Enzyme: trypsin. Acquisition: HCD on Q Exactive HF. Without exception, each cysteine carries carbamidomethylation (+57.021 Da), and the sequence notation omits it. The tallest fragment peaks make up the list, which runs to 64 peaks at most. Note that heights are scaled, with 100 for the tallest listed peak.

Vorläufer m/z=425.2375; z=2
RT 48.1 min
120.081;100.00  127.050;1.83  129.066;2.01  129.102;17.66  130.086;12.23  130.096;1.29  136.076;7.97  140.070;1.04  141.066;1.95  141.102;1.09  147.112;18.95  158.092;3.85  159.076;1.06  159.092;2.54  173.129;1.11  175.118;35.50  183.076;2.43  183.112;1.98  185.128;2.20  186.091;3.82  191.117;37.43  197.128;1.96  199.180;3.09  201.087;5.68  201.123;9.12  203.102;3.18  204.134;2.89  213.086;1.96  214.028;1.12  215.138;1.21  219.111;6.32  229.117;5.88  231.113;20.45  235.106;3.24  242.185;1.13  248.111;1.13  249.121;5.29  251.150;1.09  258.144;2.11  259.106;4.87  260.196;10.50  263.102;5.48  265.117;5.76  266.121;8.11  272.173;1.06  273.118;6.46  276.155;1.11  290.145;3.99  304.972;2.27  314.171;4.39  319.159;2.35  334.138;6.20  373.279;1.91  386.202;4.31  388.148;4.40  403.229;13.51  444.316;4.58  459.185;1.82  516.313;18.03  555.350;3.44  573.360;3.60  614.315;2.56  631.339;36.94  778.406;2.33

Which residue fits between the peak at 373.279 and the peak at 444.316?
gap=71.037; residue=alanine (A); residue mass=71.037

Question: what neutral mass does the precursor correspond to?
848.460 Da, where the mass equals 2 times (m/z − 1.00728).

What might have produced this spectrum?
EFEALIK (98%)

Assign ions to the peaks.
120.081  imm F
147.112  y1
129.102  y1-H2O
130.086  y1-NH3
260.196  y2
249.121  a2
259.106  b2-H2O
444.316  y4
388.148  b3-H2O
314.171  int. EAL
573.360  y5
555.350  y5-H2O
373.279  y3
459.185  b4-H2O
242.185  y2-H2O
Further peaks fit a co-eluting peptide: AFDIIDR, 2+, precursor 425.22. Ions: y1 175.118, b2 219.111, y2 290.145, b3 334.138, y3 403.229, y4 516.313, y5 631.339, y6 778.406